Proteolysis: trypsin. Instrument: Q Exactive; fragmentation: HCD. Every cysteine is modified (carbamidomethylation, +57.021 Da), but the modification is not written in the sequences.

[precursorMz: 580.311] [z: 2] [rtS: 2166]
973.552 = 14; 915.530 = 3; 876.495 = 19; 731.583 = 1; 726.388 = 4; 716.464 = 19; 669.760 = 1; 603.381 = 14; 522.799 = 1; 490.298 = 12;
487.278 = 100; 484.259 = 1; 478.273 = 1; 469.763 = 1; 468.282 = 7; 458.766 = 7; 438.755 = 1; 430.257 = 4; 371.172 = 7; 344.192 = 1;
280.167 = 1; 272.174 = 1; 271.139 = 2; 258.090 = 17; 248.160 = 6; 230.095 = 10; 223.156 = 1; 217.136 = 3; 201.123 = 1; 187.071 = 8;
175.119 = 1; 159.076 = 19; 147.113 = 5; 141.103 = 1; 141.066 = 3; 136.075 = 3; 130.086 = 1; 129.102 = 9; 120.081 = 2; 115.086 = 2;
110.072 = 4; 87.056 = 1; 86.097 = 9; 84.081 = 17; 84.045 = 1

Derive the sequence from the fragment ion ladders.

The precursor at m/z 580.311, charge 2+, has a neutral mass of 1158.607 Da.

From a start of water plus a proton (19.018), the y ions read from the C-terminal end:
y1 147.113: +128.095 = K
y2 248.160: +101.047 = T
y 490.298: +242.138 = tentatively E + L/I, or K + N, order unknown
y 603.381: +113.083 = L/I
y 716.464: +113.083 = L/I
y 876.495: +160.031 = C(+57.02)
y 973.552: +97.057 = P
Beyond the last y ion, up to the whole peptide (MH+): 186.06 = tentatively W, or A + D, or E + G, order unknown

What the steps support is [gap 186.06]PCLL[gap 242.138]TK; they leave the rest open. Leu and Ile weigh the same, so both are written L.

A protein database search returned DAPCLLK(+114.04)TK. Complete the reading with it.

186.06 Da is DA, whose residues add up to 186.064.
242.138 Da is K(+114.04), whose residues add up to 242.138.
Calculated mass 1158.607 Da; observed 1158.607 Da.

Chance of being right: 0.99
Peak identities: 84.08 is K-NH3 immonium, 86.10 is L/I immonium, 129.10 is y1-H2O, 130.09 is y1-NH3, 147.11 is y1, 159.08 is a2, 187.07 is b2, 230.10 is internal-PC-CO, 248.16 is y2, 258.09 is internal-PC, 344.19 is internal-K(+114.04)T, 371.17 is internal-PCL, 438.76 is y6(2+), 478.27 is y7-H2O(2+), 484.26 is internal-PCLL, 487.28 is y7(2+), 490.30 is y3, 522.80 is y8(2+), 603.38 is y4, 716.46 is y5, 876.50 is y6, 973.55 is y7